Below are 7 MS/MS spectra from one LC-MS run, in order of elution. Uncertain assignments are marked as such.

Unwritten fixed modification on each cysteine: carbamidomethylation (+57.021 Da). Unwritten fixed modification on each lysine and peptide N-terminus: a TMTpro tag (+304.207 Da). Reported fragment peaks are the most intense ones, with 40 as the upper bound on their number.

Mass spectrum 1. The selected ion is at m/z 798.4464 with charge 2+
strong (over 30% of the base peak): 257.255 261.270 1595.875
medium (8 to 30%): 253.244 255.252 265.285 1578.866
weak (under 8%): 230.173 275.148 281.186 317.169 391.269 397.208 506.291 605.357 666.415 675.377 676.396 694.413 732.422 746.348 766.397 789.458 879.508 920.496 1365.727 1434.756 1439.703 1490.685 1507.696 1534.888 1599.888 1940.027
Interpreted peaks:
m/z 694.413: y3 +KEN
m/z 920.496: y5 +PE
m/z 506.291: b2 +NS
m/z 605.357: b3 +V
m/z 676.396: b4 +A
m/z 732.422: b8 2+
m/z 391.269: a1
Putative peptide: NSVAPEKEN
Posterior probability: 0.80
Also possible: -

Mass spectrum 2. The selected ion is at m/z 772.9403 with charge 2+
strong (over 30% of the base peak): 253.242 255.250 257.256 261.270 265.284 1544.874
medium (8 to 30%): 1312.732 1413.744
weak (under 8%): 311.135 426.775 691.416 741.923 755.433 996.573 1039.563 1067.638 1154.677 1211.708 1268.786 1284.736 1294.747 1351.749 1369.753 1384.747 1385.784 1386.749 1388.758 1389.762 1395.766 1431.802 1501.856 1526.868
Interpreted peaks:
m/z 1067.638: b5
m/z 1154.677: b6 +S
m/z 1211.708: b7 +G
m/z 1312.732: b8 +T
m/z 1294.747: b8-H2O
m/z 1395.766: b9-H2O
m/z 1284.736: a8
m/z 1544.874: prec
Putative peptide: KDGSASGTTL
Posterior probability: 0.80
Also possible: -

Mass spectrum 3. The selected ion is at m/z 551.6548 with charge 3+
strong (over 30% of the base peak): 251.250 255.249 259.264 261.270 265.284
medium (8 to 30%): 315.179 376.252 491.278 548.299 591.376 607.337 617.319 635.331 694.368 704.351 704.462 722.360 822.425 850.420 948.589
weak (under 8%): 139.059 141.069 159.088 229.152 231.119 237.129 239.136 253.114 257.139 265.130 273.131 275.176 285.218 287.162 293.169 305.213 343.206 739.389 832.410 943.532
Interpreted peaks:
m/z 591.376: y3 +GT(-h2o)K
m/z 704.462: y4 +I
m/z 376.252: b1 +A
m/z 491.278: b2 +D
m/z 548.299: b3 +G
m/z 635.331: b4 +S
m/z 722.360: b5 +S
m/z 850.420: b6 +Q
m/z 617.319: b4-H2O
m/z 704.351: b5-H2O
m/z 832.410: b6-H2O
m/z 607.337: a4
m/z 694.368: a5
m/z 822.425: a6
m/z 305.213: cleaved tag
Putative peptide: ADGSSQVIGT(-h2o)K
Posterior probability: 0.90
Also possible: -

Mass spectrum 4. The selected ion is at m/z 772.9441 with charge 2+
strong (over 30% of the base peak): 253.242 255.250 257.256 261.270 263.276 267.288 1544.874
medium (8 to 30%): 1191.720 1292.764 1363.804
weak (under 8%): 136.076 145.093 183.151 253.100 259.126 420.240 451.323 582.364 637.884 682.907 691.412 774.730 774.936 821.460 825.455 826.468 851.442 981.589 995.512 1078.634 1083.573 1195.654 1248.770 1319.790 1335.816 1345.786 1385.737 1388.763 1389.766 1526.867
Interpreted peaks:
m/z 420.240: b1 +D
m/z 981.589: b3 +KE
m/z 1078.634: b4 +P
m/z 1191.720: b5 +L
m/z 1292.764: b6 +T
m/z 1363.804: b7 +A
m/z 637.884: b6-H2O 2+
m/z 1345.786: b7-H2O
m/z 1335.816: a7
m/z 1544.874: prec
m/z 136.076: immonium Y
Putative peptide: DKEPLTAY
Posterior probability: 0.75
Also possible: -

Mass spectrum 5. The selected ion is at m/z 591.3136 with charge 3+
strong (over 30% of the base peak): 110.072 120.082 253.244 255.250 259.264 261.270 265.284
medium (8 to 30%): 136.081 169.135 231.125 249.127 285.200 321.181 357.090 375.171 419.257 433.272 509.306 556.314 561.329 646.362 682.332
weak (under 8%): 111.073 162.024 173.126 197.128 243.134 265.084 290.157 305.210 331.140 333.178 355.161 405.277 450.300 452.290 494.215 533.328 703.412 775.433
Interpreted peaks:
m/z 375.171: y3 +PVC
m/z 682.332: y6 +GIH
m/z 433.272: b1 +Q
m/z 561.329: b2 +Q
m/z 494.215: y4-H2O
m/z 405.277: a1
m/z 533.328: a2
m/z 110.072: immonium H
Putative peptide: QQLDSTIGIHPVC
Posterior probability: 0.30
Also possible: -

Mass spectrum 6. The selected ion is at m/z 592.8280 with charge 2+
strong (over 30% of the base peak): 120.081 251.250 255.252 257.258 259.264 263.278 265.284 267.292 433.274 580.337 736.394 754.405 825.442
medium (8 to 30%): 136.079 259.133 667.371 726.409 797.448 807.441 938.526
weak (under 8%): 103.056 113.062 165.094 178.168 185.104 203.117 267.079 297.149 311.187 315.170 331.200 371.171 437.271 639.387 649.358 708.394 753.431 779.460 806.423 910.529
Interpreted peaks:
m/z 433.274: b1 +Q
m/z 580.337: b2 +F
m/z 667.371: b3 +S
m/z 754.405: b4 +S
m/z 825.442: b5 +A
m/z 938.526: b6 +L
m/z 649.358: b3-H2O
m/z 736.394: b4-H2O
m/z 726.409: a4
m/z 797.448: a5
m/z 910.529: a6
m/z 120.081: immonium F
Putative peptide: QFSSALID
Posterior probability: 0.98
Also possible: -

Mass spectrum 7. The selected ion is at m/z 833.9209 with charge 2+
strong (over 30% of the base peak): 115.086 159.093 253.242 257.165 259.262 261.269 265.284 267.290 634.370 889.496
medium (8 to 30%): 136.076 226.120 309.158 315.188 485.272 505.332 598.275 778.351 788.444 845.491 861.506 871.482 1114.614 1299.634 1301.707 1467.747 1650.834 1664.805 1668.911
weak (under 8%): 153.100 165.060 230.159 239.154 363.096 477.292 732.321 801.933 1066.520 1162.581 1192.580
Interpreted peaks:
m/z 778.351: y6
m/z 505.332: b2 +SL
m/z 634.370: b3 +E
m/z 788.444: b5 +PG
m/z 889.496: b6 +T
m/z 1114.614: b8 +PQ
m/z 871.482: b6-H2O
m/z 1467.747: b11-H2O
m/z 861.506: a6
m/z 136.076: immonium Y
m/z 159.093: immonium W
Putative peptide: SLEPGTPQWANY
Posterior probability: 0.65
Also possible: -

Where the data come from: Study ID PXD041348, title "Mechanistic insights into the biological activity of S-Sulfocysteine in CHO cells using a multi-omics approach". The biological source of the sample is Cricetulus griseus. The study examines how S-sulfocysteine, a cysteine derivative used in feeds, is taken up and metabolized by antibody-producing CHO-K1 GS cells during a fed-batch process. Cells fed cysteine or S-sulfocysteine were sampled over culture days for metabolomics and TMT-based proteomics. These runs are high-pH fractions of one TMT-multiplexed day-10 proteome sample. Sample details: run type: fraction series; strain: CHO-K1 GS; material: cells; extract: tryptic peptides, high pH reversed-phase fraction; fraction: fraction 2. Protease for the digest: trypsin. Acquisition instrument: timsTOF Pro.